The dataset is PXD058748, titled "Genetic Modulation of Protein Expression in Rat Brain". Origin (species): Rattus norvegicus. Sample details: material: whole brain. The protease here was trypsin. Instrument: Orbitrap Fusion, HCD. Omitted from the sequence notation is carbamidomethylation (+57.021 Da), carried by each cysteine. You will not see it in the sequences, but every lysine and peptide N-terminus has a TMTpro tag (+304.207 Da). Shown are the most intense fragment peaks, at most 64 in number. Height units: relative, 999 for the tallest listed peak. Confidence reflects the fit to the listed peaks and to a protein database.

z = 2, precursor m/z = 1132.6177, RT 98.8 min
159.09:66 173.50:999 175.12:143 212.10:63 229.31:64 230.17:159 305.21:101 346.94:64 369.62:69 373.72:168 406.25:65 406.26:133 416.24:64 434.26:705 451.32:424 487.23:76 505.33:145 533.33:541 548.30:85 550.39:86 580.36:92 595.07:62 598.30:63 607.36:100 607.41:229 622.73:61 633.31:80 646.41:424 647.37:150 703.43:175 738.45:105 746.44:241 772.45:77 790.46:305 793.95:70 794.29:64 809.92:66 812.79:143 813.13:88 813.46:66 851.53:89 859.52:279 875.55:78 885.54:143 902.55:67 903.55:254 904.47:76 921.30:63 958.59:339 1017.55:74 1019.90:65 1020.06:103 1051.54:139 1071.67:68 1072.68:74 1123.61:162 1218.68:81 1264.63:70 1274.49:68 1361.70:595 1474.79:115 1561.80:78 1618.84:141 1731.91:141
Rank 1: EVLGSLPNVFSALCLNAR
Estimated probability: 99%
Other contenders: none close
Modifications: only the fixed ones; Calculated monoisotopic mass: 2263.2319 Da; Precursor error: -4.9 ppm; Matched intensity: 48%; Precursor neutral mass: 2263.221 Da; Order taken from the database: N8-V9, S11-L13, C14-A17
Explained peaks: 175.12 [y1+] | 212.10 [internal PN] | 305.21 [cleaved tag] | 406.26 [a1+] | 434.26 [b1+] | 505.33 [a2+] | 533.33 [b2+] | 633.31 [y5+] | 646.41 [b3+] | 703.43 [b4+] | 772.45 [b5-H2O+] | 790.46 [b5+] | 809.92 [y15++] | 875.55 [a6+] | 885.54 [b6-H2O+] | 903.55 [b6+] | 904.47 [y8+] | 1051.54 [y9+] | 1123.61 [prec-H2O++] | 1264.63 [y11+] | 1361.70 [y12+] | 1474.79 [y13+] | 1561.80 [y14+] | 1618.84 [y15+] | 1731.91 [y16+]